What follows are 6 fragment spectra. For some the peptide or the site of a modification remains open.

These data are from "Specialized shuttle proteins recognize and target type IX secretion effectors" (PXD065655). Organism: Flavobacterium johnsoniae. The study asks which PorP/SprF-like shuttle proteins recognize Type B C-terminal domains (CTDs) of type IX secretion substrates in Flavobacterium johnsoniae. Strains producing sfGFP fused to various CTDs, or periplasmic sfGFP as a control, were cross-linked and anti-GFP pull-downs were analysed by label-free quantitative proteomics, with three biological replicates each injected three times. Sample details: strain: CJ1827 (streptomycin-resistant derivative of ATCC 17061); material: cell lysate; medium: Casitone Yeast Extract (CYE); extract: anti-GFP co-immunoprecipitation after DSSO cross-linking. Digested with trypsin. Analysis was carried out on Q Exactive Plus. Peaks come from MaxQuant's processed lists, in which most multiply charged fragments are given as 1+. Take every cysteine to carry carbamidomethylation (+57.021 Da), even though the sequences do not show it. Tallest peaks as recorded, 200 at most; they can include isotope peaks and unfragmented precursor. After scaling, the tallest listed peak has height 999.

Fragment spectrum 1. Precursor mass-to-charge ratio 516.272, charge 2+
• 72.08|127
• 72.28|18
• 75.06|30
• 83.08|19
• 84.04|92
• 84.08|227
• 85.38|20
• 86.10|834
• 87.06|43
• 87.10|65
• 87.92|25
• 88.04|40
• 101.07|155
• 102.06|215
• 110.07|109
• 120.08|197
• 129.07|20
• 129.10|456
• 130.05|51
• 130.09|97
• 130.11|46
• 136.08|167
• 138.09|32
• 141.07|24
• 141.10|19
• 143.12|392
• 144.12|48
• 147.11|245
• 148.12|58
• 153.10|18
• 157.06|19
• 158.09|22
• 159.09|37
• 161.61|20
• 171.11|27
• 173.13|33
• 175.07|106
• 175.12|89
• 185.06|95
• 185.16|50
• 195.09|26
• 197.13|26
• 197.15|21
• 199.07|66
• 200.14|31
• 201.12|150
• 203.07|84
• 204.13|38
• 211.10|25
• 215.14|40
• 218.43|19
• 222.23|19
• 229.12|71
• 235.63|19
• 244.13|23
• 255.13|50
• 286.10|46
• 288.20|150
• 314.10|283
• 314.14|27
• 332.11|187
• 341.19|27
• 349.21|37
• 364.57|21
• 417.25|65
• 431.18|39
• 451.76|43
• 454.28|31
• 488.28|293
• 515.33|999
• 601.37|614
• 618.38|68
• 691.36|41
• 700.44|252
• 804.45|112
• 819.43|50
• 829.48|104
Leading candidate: DSEVLAELR (near certain)
Fragment annotation: 86.10 [Imm-L/I], 601.37 [y(5)], 488.28 [y(4)], 314.10 [b(3)-H2O], 700.44 [y(6)], 102.06 [Imm-E], 332.11 [b(3)], 201.12 [int. EV-CO], 288.20 [y(2)], 72.08 [Imm-V], 175.07 [a(2)], 829.48 [y(7)], 185.06 [b(2)-H2O], 84.04 [Imm-E-H2O], 175.12 [y(1)], 203.07 [b(2)], 229.12 [int. EV], 417.25 [y(3)], 87.10 [Imm-L/I M+1], 88.04 [a(1)], 431.18 [b(4)], 158.09 [y(1)-NH3]

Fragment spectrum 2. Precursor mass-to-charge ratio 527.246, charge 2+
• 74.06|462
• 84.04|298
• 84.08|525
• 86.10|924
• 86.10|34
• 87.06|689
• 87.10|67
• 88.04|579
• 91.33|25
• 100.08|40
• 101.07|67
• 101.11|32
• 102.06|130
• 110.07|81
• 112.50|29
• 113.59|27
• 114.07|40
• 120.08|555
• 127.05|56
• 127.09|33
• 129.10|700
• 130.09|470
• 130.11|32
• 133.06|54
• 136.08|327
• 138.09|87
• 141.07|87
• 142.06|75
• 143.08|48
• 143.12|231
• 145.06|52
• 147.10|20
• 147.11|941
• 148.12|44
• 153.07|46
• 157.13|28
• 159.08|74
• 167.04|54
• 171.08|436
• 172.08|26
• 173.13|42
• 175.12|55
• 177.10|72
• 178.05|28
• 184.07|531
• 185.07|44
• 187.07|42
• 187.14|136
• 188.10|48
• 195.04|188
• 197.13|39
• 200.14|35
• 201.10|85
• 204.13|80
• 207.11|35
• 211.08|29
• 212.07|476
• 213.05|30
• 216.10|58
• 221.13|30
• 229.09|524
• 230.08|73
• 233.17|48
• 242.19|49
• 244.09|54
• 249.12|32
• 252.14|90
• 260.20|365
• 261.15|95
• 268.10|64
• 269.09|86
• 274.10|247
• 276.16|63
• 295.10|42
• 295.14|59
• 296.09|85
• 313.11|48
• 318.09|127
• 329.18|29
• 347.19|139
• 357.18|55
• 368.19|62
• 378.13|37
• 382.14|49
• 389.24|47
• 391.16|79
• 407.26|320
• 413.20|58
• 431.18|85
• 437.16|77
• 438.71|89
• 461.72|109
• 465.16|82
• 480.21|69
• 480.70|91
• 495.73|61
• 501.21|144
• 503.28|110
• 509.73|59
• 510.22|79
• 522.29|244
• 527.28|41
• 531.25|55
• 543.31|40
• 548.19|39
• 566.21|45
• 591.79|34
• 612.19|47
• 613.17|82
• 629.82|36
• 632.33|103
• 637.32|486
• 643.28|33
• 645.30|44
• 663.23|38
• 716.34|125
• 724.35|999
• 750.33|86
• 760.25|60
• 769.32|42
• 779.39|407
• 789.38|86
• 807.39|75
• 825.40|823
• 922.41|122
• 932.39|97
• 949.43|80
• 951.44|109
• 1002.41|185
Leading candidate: NNTSDDFLK (near certain)
Fragment annotation: 724.35 [y(6)], 147.11 [y(1)], 86.10 [Imm-L/I], 825.40 [y(7)], 129.10 [y(1)-H2O], 87.06 [a(1)], 88.04 [Imm-D], 120.08 [Imm-F], 84.08 [Imm-K-NH3], 229.09 [b(2)], 637.32 [y(5)], 212.07 [b(2)-NH3], 130.09 [y(1)-NH3], 74.06 [Imm-T], 260.20 [y(2)], 407.26 [y(3)], 522.29 [y(4)], 318.09 [int. SDD], 922.41 [y(8)-NH3], 201.10 [a(2)], 465.16 [int. SDDF], 807.39 [y(7)-H2O], 87.10 [Imm-L/I M+1], 413.20 [y(7)++], 216.10 [int. NT], 242.19 [y(2)-H2O], 313.11 [b(3)-NH3], 188.10 [int. NT-CO], 148.12 [y(1) M+1], 130.11 [y(1)-H2O M+1], 101.11 [Imm-K], 211.08 [b(2)-H2O]

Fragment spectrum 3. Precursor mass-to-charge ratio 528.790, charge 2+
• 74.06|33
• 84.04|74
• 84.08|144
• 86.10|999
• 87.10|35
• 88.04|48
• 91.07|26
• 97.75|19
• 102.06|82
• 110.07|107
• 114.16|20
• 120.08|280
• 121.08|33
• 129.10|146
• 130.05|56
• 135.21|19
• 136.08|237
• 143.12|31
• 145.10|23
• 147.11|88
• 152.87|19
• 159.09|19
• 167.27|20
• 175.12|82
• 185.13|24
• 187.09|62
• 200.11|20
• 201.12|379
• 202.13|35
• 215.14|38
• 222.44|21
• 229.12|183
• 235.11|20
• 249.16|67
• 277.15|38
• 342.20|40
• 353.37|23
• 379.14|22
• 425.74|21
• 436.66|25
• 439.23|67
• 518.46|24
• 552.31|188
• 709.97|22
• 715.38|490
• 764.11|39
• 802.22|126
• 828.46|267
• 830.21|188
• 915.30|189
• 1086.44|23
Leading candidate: DIIYLYTR (near certain)
Fragment annotation: 86.10 [Imm-L/I], 715.38 [y(5)], 201.12 [a(2)], 828.46 [y(6)], 136.08 [Imm-Y], 552.31 [y(4)], 229.12 [b(2)], 175.12 [y(1)], 439.23 [y(3)], 249.16 [int. IY-CO], 88.04 [a(1)], 342.20 [b(3)], 277.15 [int. IY], 87.10 [Imm-L/I M+1], 202.13 [a(2) M+1], 74.06 [Imm-T]

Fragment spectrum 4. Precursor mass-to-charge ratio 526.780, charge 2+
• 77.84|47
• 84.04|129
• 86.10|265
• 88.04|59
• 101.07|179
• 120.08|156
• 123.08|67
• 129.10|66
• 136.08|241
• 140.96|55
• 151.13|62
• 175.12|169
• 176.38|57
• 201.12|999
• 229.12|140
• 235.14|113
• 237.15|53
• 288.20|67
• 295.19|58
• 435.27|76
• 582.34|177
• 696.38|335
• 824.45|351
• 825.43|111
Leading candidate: DLQNFFLR (near certain)
Fragment annotation: 201.12 [a(2)], 696.38 [y(5)], 86.10 [Imm-L/I], 101.07 [Imm-Q], 582.34 [y(4)], 175.12 [y(1)], 120.08 [Imm-F], 229.12 [b(2)], 84.04 [Imm-Q-NH3], 435.27 [y(3)], 288.20 [y(2)], 88.04 [a(1)]

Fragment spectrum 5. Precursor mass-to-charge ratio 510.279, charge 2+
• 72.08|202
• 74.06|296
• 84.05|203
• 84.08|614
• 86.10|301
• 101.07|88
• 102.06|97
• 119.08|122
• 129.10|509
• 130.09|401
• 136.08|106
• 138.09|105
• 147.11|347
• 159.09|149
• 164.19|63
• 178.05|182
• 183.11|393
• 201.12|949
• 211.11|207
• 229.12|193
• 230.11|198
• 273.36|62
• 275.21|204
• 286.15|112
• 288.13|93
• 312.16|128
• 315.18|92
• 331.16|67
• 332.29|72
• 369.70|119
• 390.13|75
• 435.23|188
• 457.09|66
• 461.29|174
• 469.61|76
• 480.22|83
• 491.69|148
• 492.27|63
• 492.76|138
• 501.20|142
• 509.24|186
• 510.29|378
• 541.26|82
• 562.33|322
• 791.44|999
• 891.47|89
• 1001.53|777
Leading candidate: EVTQTWKK (near certain)
Fragment annotation: 791.44 [y(6)], 201.12 [a(2)], 84.08 [Imm-K-NH3], 129.10 [y(1)-H2O], 130.09 [y(1)-NH3], 147.11 [y(1)], 562.33 [y(4)], 74.06 [Imm-T], 211.11 [b(2)-H2O], 275.21 [y(2)], 84.05 [Imm-E-H2O], 72.08 [Imm-V], 230.11 [int. TQ], 229.12 [b(2)], 461.29 [y(3)], 159.09 [Imm-W], 312.16 [b(3)-H2O], 102.06 [a(1)], 288.13 [int. TW], 315.18 [int. WK], 101.07 [Imm-Q], 541.26 [b(5)-H2O], 331.16 [int. TQT]

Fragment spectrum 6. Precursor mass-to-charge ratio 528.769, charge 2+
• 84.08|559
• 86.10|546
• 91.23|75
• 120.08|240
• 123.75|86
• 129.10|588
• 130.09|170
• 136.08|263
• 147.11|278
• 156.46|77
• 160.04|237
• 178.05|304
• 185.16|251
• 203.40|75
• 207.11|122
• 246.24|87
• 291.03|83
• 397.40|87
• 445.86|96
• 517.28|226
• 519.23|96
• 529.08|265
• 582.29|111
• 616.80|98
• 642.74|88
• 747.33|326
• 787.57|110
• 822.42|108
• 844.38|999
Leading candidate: no peptide assigned